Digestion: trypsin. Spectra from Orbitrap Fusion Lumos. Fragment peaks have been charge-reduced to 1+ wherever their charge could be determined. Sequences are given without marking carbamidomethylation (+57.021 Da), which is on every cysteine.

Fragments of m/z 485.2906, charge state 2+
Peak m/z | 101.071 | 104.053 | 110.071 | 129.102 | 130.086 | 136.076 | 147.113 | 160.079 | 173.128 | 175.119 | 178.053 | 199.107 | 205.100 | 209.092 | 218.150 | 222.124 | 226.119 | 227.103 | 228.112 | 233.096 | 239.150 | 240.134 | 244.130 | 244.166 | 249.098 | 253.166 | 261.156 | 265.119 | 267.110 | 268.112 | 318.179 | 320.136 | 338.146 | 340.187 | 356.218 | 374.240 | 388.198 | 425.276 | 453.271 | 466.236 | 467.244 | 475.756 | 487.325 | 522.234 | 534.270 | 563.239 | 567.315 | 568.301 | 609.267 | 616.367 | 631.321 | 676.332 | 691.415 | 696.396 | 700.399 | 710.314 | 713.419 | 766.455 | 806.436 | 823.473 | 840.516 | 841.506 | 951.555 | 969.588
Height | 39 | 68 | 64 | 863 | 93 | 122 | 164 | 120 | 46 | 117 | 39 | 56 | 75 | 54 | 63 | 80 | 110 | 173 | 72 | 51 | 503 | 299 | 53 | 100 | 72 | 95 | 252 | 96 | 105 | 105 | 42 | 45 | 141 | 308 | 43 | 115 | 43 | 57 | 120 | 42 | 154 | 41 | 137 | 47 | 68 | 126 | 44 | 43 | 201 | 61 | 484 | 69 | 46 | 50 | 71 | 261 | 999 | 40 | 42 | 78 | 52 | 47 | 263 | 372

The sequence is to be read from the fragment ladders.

The precursor m/z of 485.2906 at charge 2+ translates to a neutral mass of 968.567 Da.

y ladder from the C-terminus, baseline water + proton = 19.018:
y1 147.113: +128.095 = K
y2 261.156: +114.043 = N
y3 374.240: +113.084 = L/I
y4 487.325: +113.085 = L/I
y5 616.367: +129.042 = E
y6 713.419: +97.052 = P
Taking the last y ion from MH+ leaves 256.15 = a mass that would fit K + Q

Result: [gap 256.15]PELLNK, incomplete where a mass is shown. Any L could be I.

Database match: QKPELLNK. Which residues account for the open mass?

- QK: calculated 256.154, observed 256.15
Peptide mass: 968.565 Da (calculated).

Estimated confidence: near certain
Fragment assignments:
- a_1, 101.071
- y_1-H2O, 129.102
- y_1-NH3, 130.086
- y_1, 147.113
- b_2-H2O, 239.150
- b_2-NH3, 240.134
- y_2-NH3, 244.130
- y_4 2+, 244.166
- y_2, 261.156
- internal PEL, 340.187
- internal ELL, 356.218
- y_3, 374.240
- internal PELL, 453.271
- y_4, 487.325
- internal PELLN, 567.315
- y_5, 616.367
- b_6-H2O, 691.415
- y_6-NH3, 696.396
- y_6, 713.419
- b_7-NH3, 806.436
- b_7, 823.473